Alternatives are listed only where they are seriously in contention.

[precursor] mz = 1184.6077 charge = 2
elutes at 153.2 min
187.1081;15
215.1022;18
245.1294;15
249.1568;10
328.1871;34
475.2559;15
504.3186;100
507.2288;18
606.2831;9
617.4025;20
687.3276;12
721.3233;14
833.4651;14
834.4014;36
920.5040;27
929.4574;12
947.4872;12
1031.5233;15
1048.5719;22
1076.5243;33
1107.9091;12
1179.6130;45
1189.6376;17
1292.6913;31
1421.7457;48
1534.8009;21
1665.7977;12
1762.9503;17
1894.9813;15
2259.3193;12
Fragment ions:
  504.3186 y(4)
  617.4025 y(5)
  833.4651 y(7)
  920.5040 y(8)
  1048.5719 y(9)
  1179.6130 y(10)
  1292.6913 y(11)
  1421.7457 y(12)
  1534.8009 y(13)
  1762.9503 y(15)
  215.1022 b(2)
  328.1871 b(3)
  475.2559 b(4)
  721.3233 b(6)
  834.4014 b(7)
  947.4872 b(8)
  1076.5243 b(9)
  1189.6376 b(10)
  1031.5233 y(9)-NH3
  187.1081 a(2)
  245.1294 int. PF
  507.2288 int. LFMD
Potential peptides:
- DVLFMDLIELMQSSELPFIK: confident, 99%
PTMs: none | Molecular formula: C109H174N22O32S2 | Calculated mass: 2367.2106 Da | Precursor error: -4.1 ppm | Residues whose order the peaks leave open: D1-V2, S14-E15, P17-K20

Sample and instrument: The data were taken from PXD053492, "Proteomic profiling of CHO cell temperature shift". Organism of origin: Cricetulus griseus. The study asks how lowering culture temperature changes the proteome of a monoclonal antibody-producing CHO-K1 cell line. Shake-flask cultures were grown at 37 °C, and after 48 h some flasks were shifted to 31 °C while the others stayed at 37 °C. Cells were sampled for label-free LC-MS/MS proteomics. Sample details: strain: CHO-K1 (monoclonal antibody producing); material: cells; medium: SFM-II; treatment: temperature shift to 31 °C. The protease used was trypsin. Tandem mass spectra were obtained on Orbitrap Eclipse by means of HCD fragmentation.